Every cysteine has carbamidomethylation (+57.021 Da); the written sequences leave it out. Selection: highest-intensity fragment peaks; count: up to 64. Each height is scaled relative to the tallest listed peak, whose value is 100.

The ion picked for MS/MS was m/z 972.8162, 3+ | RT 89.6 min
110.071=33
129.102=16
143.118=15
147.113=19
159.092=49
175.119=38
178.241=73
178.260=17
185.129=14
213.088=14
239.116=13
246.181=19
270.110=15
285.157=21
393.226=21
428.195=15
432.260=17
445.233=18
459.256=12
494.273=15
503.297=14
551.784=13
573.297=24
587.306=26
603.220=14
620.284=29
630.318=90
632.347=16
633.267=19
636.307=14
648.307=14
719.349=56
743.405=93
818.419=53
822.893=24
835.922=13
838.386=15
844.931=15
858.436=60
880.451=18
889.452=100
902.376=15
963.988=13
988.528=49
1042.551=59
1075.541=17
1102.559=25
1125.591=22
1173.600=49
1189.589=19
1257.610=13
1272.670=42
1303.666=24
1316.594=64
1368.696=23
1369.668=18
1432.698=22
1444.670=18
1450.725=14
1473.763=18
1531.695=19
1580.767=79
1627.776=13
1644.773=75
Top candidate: ADAPHQVVAVNAVPDGWM[Oxidation]ALDIGPETAR
How sure: very strong
Other contenders: none
Mods: oxidation on M18
Formula: C127H198N36O41S
Error: +1.1 ppm
Observed mass: 2915.427 Da
Residues the ladder does not order: A1-Q6, P14-D15, G16-W17, A19-L20, P24-A27
Annotated peaks:
110.071,H immonium
159.092,W immonium
175.119,y1+
185.129,AL internal
213.088,PD internal
270.110,PDG internal
285.157,AVN internal
445.233,b9++
551.784,b11++
573.297,y5+
587.306,b12++
603.220,PDGWM[Oxidation] internal
620.284,b6+
630.318,y6+
719.349,b7+
743.405,y7+
818.419,b8+
822.893,y15++
858.436,y8+
889.452,b9+
988.528,b10+
1042.551,y10+
1102.559,b11+
1125.591,y11-CH4SO+
1173.600,b12+
1189.589,y11+
1272.670,b13+
1368.696,y13-CH4SO+
1432.698,y13+
1580.767,y15-CH4SO+
1644.773,y15+

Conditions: The sample under study is from Moorella thermoacetica ATCC 39073. Conditions of this sample: strain: ATCC 39073. Digested with trypsin. Instrument and fragmentation method: Orbitrap Fusion Lumos, HCD.